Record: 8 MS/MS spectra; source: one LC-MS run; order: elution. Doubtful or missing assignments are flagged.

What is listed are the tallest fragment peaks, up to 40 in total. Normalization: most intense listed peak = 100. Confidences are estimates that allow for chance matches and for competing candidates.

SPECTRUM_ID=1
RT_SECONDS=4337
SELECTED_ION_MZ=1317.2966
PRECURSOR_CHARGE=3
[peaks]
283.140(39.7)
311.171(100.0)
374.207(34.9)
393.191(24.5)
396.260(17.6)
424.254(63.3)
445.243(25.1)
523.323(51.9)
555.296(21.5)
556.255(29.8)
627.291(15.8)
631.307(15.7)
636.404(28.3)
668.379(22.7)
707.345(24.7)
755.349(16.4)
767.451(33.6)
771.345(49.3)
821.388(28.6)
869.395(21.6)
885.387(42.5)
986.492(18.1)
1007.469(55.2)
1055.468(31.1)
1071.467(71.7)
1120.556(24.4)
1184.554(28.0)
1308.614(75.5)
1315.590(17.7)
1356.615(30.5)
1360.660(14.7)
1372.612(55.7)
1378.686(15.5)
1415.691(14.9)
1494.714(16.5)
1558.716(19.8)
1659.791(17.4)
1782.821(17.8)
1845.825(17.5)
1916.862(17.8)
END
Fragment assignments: 393.191 (y3+ +M[Oxidation]AR), 556.255 (y4+ +Y), 627.291 (y5+ +A), 771.345 (y7+ +GS), 885.387 (y8+ +N), 1071.467 (y9+ +W), 1184.554 (y10+ +L), 1315.590 (y11+ +M), 1372.612 (y12+ +G), 1558.716 (y14+ +SV), 1845.825 (y17+ +GET), 1916.862 (y18+ +A), 555.296 (b5+), 668.379 (b6+ +L), 767.451 (b7+ +V), 707.345 (y7-CH4SO+), 821.388 (y8-CH4SO+), 1007.469 (y9-CH4SO+), 1120.556 (y10-CH4SO+), 1308.614 (y12-CH4SO+), 1494.714 (y14-CH4SO+), 1360.660 (b12-NH3+), 283.140 (int PAN), 311.171 (int PNV), 374.207 (int PYL), 424.254 (int PNVL), 445.243 (int PYLA), 523.323 (int PNVLV), 631.307 (int PYLAGE)
Sequence: LMPNVLVFNSDFPANPYLAGETSVGMLWNGSAYM[Oxidation]AR with an M+1 precursor
Confidence: low, 45%
Runners-up: LMPNVLVFN[Deamidated]SDFPANPYLAGETSVGMLWNGSAYM[Oxidation]AR - low, 45%
A deamidated peptide is hard to tell from a heavier isotope of the unmodified one.

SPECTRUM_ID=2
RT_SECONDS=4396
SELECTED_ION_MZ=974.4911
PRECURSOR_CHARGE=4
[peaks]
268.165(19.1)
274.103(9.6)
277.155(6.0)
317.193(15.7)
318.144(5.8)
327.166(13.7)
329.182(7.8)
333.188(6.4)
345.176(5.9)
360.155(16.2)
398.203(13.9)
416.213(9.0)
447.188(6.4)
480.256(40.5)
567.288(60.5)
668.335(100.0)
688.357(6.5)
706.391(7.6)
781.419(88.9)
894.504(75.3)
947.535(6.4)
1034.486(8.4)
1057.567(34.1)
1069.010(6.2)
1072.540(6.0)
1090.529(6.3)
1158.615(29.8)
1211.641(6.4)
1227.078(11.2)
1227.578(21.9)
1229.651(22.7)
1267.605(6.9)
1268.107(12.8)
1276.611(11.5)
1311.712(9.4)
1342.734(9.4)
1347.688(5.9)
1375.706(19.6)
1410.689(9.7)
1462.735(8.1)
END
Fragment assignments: 317.193 (y3+ +AAR), 480.256 (y4+ +Y), 567.288 (y5+ +S), 668.335 (y6+ +T), 781.419 (y7+ +L), 894.504 (y8+ +L), 1057.567 (y9+ +Y), 1158.615 (y10+ +T), 1229.651 (y11+ +A), 1342.734 (y12+ +L), 329.182 (b4+), 416.213 (b5+ +S), 1090.529 (b20++), 1227.078 (b23++ +TDG), 1276.611 (b24++ +V), 1211.641 (y11-H2O+), 398.203 (b5-H2O+), 1267.605 (b24-H2O++), 1268.107 (b24-NH3++), 1410.689 (b27-NH3++), 274.103 (int SEG), 277.155 (int LY), 360.155 (int PFD), 447.188 (int SPFD), 1227.578 (b23++ 13C)
Sequence: GLASSPFDSEGLYTQDREIITDGVLATYLLTSYAAR with an M+1 precursor
Confidence: high, 90%
Bonds covered: 14 of 35
Stretches of unproven order: G1-S4, P6-I20, T21-G23, A34-R36

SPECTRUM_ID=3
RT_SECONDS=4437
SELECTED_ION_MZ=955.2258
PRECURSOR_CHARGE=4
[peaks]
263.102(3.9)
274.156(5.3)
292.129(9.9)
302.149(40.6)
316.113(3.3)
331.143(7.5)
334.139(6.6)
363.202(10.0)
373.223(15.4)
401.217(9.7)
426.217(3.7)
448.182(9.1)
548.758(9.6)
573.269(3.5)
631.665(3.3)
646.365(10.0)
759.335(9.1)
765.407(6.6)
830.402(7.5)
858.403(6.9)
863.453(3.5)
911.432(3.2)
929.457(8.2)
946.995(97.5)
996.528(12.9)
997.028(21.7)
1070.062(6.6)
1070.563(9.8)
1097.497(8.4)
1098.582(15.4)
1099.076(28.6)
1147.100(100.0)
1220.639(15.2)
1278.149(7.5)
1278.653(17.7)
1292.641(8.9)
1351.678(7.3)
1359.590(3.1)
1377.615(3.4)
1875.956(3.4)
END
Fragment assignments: 646.365 (y6+), 1292.641 (y11+), 946.995 (y16++), 631.665 (y16+++), 996.528 (y17++ +V), 1070.062 (y18++ +F), 1098.582 (y19++ +G), 1147.100 (y20++ +P), 1220.639 (y21++ +F), 1278.149 (y22++ +D), 1351.678 (y23++ +F), 331.143 (b3+ +QMA), 573.269 (b5+ +LE), 759.335 (b7+ +EG), 858.403 (b8+ +V), 1875.956 (y16-NH3+), 426.217 (b4-H2O+), 911.432 (b9-H2O+), 1097.497 (b11-NH3+), 1359.590 (b13-NH3+), 830.402 (a8+), 263.102 (int FD), 302.149 (int FPG), 316.113 (int EEG), 334.139 (int AFD), 401.217 (int PGFV), 448.182 (int NAFD), 997.028 (y17++ 13C), 1070.563 (y18++ 13C), 1099.076 (y19++ 13C), 1278.653 (y22++ 13C)
Sequence: QMALEEGVANAFDFPGFVPAYIRPLFC[Carbamidomethyl]EGIGPFR with an M+2 precursor
Confidence: high, 85%
Bonds covered: 14 of 33
Stretches of unproven order: Q1-A3, L4-E5, E6-G7, A9-A11, P19-R23, P24-E28, G29-R34

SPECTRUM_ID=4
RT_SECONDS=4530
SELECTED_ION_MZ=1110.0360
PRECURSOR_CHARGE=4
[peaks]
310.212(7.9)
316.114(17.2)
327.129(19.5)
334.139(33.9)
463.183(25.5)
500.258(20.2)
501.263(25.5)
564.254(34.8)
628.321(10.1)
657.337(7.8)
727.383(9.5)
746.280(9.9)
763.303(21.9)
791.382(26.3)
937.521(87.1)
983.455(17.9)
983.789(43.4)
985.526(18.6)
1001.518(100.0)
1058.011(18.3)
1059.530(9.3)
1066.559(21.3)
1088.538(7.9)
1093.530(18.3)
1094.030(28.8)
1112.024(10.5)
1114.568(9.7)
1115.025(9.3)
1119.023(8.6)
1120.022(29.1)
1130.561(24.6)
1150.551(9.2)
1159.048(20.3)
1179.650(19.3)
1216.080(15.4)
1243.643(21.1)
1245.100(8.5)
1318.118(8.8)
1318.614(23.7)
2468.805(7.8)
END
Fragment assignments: 564.254 (y6+), 791.382 (y8+ +VQ), 1001.518 (y10+ +PI), 501.263 (y10++), 1130.561 (y11+ +E), 1243.643 (y12+ +L), 334.139 (b3+ +FGE), 463.183 (b4+ +E), 763.303 (b6+ +WN), 983.455 (b26+++), 500.258 (y6-CH4SO+), 727.383 (y8-CH4SO+), 937.521 (y10-CH4SO+), 1066.559 (y11-CH4SO+), 1179.650 (y12-CH4SO+), 746.280 (b6-NH3+), 1093.530 (precursor-CH4SO++++), 310.212 (int PIV), 316.114 (int GEE), 327.129 (int PND), 983.789 (b26+++ 13C)
Sequence: FGEEWNPNDIISLETMLAEHHNDIAAMILEPIVQGAGGM[Oxidation]R with an M+2 precursor
Confidence: low, 55%

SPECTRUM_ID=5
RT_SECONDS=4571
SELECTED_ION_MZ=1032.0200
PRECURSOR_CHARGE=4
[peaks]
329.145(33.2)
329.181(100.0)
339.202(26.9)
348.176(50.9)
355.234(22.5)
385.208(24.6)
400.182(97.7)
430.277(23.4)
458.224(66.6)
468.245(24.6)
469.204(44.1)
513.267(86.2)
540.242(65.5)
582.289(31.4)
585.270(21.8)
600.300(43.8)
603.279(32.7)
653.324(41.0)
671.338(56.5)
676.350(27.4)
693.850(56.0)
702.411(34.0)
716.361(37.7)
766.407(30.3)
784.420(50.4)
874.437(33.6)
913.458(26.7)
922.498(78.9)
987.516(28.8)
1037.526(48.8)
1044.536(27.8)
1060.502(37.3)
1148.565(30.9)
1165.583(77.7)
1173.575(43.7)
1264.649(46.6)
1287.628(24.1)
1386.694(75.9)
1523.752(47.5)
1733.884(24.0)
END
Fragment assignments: 702.411 (y6+), 922.498 (y8+ +GY), 1037.526 (y9+ +D), 1165.583 (y10+ +Q), 1264.649 (y11+ +V), 1523.752 (y14+ +GAM), 1733.884 (y16+ +PI), 355.234 (b3+ +QLI), 1148.565 (y10-NH3+), 339.202 (int PIGA), 385.208 (int GLVD), 400.182 (int VQDG)
Sequence: QLINGLVDAWVHTC[Carbamidomethyl]EQYLTM[Oxidation]PIGAMVQDGYAETLLR with an M+3 precursor
Confidence: very low, 35%
Runners-up: QLIN[Deamidated]GLVDAWVHTC[Carbamidomethyl]EQYLTM[Oxidation]PIGAMVQDGYAETLLR with an M+2 precursor - very low, 15%; QLINGLVDAW[Oxidation]VHTC[Carbamidomethyl]EQYLTMPIGAMVQDGYAETLLR with an M+3 precursor - very low, 10%

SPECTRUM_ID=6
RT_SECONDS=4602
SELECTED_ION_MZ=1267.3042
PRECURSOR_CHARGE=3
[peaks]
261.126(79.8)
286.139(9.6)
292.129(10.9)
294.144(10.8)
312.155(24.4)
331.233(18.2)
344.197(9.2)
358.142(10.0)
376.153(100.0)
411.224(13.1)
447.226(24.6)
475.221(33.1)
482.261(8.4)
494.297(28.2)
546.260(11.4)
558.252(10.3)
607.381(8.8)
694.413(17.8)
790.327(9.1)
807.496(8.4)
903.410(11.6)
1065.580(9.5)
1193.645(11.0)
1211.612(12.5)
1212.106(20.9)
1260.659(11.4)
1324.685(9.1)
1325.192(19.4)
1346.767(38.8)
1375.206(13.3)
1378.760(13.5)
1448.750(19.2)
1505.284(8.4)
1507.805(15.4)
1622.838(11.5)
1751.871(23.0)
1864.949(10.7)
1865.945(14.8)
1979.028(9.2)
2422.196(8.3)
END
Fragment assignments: 331.233 (y3+ +LAK), 494.297 (y4+ +Y), 607.381 (y5+ +L), 694.413 (y6+ +S), 807.496 (y7+ +L), 1065.580 (y9+ +EE), 1193.645 (y10+ +Q), 1378.760 (y12+ +GK), 1507.805 (y13+ +E), 1622.838 (y14+ +D), 1751.871 (y15+ +E), 1864.949 (y16+ +I), 2422.196 (y21+), 1211.612 (y21++), 1324.685 (y23++ +LL), 1375.206 (y24++ +T), 1448.750 (y25++ +F), 1505.284 (y26++ +L), 261.126 (b2+ +M[Oxidation]L), 376.153 (b3+ +D), 475.221 (b4+ +V), 546.260 (b5+ +A), 790.327 (b7+ +DE), 903.410 (b8+ +L), 312.155 (b3-CH4SO+), 358.142 (b3-H2O+), 411.224 (b4-CH4SO+), 482.261 (b5-CH4SO+), 447.226 (a4+), 286.139 (int DVA), 1212.106 (y21++ 13C), 1325.192 (y23++ 13C), 1865.945 (y16+ 13C)
Sequence: M[Oxidation]LDVADELFTLLNESNLIEDEGKQEELSLYLAK with an M+1 precursor
Confidence: very high, 99%
Bonds covered: 21 of 32
Stretches of unproven order: M1-L2, D6-E7, N13-L17, G22-K23, L31-K33

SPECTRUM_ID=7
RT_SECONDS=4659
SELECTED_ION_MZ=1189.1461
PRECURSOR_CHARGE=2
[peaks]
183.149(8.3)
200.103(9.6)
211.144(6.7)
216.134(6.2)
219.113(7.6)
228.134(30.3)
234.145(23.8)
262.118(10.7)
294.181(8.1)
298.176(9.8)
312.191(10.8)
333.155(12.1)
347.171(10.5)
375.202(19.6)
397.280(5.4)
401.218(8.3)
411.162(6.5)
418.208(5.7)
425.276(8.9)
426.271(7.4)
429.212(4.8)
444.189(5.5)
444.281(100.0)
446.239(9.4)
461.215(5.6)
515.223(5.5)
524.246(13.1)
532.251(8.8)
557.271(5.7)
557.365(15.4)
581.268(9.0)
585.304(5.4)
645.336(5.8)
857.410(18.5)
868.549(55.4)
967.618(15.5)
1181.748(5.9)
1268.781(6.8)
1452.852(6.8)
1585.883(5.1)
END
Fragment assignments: 234.145 (y2+ +SK), 444.281 (y4+ +PL), 557.365 (y5+ +L), 868.549 (y8+ +PTL), 967.618 (y9+ +V), 1181.748 (y11+ +TI), 1268.781 (y12+ +S), 1585.883 (y14+ +DW[Oxidation]), 228.134 (b2+ +IN), 375.202 (b3+ +F), 446.239 (b4+ +A), 645.336 (b6+ +QA), 216.134 (y2-H2O+), 426.271 (y4-H2O+), 1452.852 (y13-H2O+), 429.212 (b4-NH3+), 557.271 (b5-NH3+), 183.149 (int LP-CO), 200.103 (int AQ), 211.144 (int LP), 219.113 (int FA), 262.118 (int NF), 294.181 (int PTL-H2O), 298.176 (int VPT), 312.191 (int PTL), 333.155 (int NFA), 347.171 (int FAQ), 418.208 (int FAQA), 425.276 (int PTLL), 461.215 (int NFAQ)
Sequence: INFAQAFDW[Oxidation]STIVPTLLPLSK
Confidence: moderate, 75%

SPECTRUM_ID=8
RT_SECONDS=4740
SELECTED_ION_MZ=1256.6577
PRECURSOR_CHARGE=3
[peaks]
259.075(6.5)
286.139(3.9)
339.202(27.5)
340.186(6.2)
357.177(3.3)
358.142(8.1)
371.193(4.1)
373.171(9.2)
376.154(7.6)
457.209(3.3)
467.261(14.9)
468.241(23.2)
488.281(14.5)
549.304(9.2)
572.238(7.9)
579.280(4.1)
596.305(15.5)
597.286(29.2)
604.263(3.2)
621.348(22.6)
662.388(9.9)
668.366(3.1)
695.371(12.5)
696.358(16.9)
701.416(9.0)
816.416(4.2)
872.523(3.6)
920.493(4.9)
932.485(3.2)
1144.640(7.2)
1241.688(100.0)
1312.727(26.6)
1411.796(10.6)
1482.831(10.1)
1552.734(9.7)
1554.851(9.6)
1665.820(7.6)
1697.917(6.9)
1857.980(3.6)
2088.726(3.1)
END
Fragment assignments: 488.281 (y4+), 1144.640 (y10+), 1241.688 (y11+ +P), 621.348 (y11++), 1312.727 (y12+ +A), 1411.796 (y13+ +V), 1482.831 (y14+ +A), 376.154 (b3+ +EM[Oxidation]V), 816.416 (b7+), 259.075 (b2-H2O+), 358.142 (b3-H2O+), 457.209 (b4-H2O+), 572.238 (b5-H2O+), 286.139 (int LN[Deamidated]G), 339.202 (int AVAP), 371.193 (int GVDV), 373.171 (int TGVD)
Sequence: EM[Oxidation]VVDLLN[Deamidated]GLNAELEGVTGVDVAVAPPALFIDLAER with an M+1 precursor
Confidence: very low, 35%
Runners-up: EM[Oxidation]VVDLLNGLNAELEGVTGVDVAVAPPALFIDLAER with an M+2 precursor - very low, 15%; EM[Oxidation]VVDLLNGLN[Deamidated]AELEGVTGVDVAVAPPALFIDLAER with an M+1 precursor - very low, 10%
A deamidated peptide is hard to tell from a heavier isotope of the unmodified one.

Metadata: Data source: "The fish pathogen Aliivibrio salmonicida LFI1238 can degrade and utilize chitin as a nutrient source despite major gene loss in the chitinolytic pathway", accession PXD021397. Sample from Aliivibrio salmonicida LFI1238. Conditions of this sample: strain: LFI1238; medium: minimal medium with 1% beta-chitin as sole carbon source; time: mid-exponential phase. Protease used: trypsin. Spectra were recorded on Q Exactive using HCD fragmentation.